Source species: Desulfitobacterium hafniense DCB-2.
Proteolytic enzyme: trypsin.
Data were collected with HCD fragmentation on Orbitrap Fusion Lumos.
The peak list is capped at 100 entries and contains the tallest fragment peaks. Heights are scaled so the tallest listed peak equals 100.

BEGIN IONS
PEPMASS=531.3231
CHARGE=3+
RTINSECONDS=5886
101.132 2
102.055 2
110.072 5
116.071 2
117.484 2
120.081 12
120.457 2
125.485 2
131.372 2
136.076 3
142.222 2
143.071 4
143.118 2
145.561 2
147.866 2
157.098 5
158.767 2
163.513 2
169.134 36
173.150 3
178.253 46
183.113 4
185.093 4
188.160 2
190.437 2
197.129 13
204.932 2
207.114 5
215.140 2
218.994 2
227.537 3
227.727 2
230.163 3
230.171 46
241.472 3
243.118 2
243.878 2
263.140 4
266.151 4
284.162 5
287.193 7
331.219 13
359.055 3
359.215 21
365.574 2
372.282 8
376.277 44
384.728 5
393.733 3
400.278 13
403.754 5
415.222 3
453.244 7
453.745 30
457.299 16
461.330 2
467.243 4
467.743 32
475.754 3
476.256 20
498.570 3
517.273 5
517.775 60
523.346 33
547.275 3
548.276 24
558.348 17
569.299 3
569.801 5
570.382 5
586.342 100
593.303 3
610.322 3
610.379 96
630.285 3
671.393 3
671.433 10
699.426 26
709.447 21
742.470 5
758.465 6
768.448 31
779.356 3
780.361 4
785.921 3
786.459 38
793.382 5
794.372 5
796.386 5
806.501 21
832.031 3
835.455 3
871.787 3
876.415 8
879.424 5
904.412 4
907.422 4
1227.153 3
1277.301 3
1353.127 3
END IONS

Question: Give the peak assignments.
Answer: 376.28: y_1; 523.35: y_2; 610.38: y_3; 709.45: y_4; 806.50: y_5; 403.75: y_5^2+; 287.19: b_1; 400.28: b_2; 457.30: b_3; 586.34: b_4; 699.43: b_5; 786.46: b_6; 768.45: b_6-H2O; 372.28: a_2; 558.35: a_4; 671.43: a_5; 758.47: a_6; 157.10: int SP-CO; 169.13: int PV-CO; 185.09: int SP; 197.13: int PV; 266.15: int SPV-H2O; 284.16: int SPV; 102.06: immonium E; 120.08: immonium F; 230.17: intact tag

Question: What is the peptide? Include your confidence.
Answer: [+229.1629]-GIGEISPVSFK[+229.1629]
Confidence: 0.99

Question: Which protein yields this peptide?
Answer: CRISPR-associated protein TM1801 (Dhaf_2185, B8FSK8), residues 37 to 47.